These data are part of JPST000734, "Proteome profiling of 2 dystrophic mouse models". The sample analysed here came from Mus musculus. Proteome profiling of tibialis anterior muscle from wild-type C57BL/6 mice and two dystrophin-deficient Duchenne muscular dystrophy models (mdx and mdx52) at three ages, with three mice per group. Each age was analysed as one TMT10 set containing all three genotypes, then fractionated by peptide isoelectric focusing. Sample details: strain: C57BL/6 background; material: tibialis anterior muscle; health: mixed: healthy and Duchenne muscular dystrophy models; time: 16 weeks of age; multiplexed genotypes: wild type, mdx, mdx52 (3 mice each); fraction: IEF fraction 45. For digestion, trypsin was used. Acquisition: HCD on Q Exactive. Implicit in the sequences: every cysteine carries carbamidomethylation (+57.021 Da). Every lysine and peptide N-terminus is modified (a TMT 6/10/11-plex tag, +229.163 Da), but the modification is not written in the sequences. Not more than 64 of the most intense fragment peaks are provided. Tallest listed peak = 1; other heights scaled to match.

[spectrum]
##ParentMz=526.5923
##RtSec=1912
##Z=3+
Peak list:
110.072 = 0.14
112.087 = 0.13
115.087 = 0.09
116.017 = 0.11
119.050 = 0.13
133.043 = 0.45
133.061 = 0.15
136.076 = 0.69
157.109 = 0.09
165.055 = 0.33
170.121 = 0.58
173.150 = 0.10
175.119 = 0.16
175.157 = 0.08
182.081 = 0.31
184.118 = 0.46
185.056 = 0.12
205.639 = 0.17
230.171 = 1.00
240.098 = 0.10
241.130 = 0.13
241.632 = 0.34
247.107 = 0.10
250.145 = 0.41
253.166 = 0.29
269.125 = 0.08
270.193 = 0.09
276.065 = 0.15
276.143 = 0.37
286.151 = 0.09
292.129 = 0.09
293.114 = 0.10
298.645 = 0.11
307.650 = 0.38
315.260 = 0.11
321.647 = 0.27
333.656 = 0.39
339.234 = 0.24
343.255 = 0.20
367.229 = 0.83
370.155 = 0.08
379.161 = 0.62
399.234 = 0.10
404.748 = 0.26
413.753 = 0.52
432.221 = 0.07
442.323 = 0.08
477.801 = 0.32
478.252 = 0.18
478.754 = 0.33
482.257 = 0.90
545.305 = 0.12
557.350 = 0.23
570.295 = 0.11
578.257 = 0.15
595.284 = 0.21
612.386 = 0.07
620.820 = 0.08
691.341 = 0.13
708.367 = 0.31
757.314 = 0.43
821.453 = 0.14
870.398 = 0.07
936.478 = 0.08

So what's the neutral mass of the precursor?
A neutral mass of 1576.755 Da follows from (m/z − 1.00728) × 3.

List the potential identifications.
HDCDLLREQY
ID confidence: 99%

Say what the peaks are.
110.07 [imm(H)], 112.09 [imm(R-NH3)], 133.04 [imm(C(cam))], 136.08 [imm(Y)], 182.08 [y1], 184.12 [b1^2], 230.17 [intact tag], 241.63 [b2^2], 270.19 [int(LR)], 276.07 [int(DC)], 286.15 [int(RE)], 292.13 [y2-H2O], 293.11 [y2-NH3], 321.65 [b3^2], 339.23 [a1], 367.23 [b1], 370.16 [b4-H2O^2], 379.16 [b4^2], 399.23 [int(LRE)], 482.26 [b2], 570.30 [b7^2], 578.26 [y4-NH3], 595.28 [y4], 691.34 [y5-NH3], 708.37 [y5], 757.31 [b4], 821.45 [y6], 870.40 [b5], 936.48 [y7]

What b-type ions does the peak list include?
b1, b2, b3, b4, b5 and b7.